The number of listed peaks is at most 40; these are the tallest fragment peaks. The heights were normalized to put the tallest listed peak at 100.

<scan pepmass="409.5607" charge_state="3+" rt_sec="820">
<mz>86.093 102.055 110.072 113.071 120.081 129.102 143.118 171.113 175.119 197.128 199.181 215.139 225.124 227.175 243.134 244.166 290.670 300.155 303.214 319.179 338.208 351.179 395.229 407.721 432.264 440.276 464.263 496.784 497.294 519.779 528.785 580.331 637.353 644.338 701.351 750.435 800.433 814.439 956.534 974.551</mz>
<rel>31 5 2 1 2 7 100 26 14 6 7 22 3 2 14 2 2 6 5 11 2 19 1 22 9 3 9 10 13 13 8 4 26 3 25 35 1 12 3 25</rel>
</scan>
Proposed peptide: GIELLGM[Oxidation]GHKR
Estimated probability: 99%
Close rivals: none
Formula: C52H91N17O15S
Theoretical neutral mass: 1225.6601 Da
Precursor mass error: +0.1 ppm
Cleavages seen: 8 of 10
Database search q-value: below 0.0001
From protein: Rieske domain-containing protein (SMACR_07575, A0A8S8ZZE5)
Residues: 326-336
Organism: Sordaria macrospora
Observed mass: 1225.660 Da
Order not shown by the fragments: G1-I2, G6-M7
Peaks accounted for: a2 = 143.118, y7-64 = 750.435, b2 = 171.113, y6-64 = 637.353, y6 = 701.351, internal IE-28 = 215.139, y7^2 = 407.721, y6^2 = 351.179, y1 = 175.119, internal IE = 243.134, y4 = 497.294, y9-18^2 = 519.779, y7 = 814.439, y6-64^2 = 319.179, y9-64^2 = 496.784, y8^2 = 464.263, y8-64^2 = 432.264, y9^2 = 528.785, internal LL-28 = 199.181, b3 = 300.155, y2 = 303.214, Imm-E = 102.055, y5-64 = 580.331, y3 = 440.276, internal IE-18 = 225.124, Imm-H = 110.072, internal LL = 227.175, b4-18 = 395.229

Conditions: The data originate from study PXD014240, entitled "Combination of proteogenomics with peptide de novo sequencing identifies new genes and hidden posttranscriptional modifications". The sample originates from Sordaria macrospora. Conditions of this sample: strain: R19027 (wild type); genotype: wild type; genome: PRJNA391581; material: mycelium; time: 7 days; medium: BMM liquid medium; method: trypsin digestion, pH 8. The enzyme used for digestion was trypsin.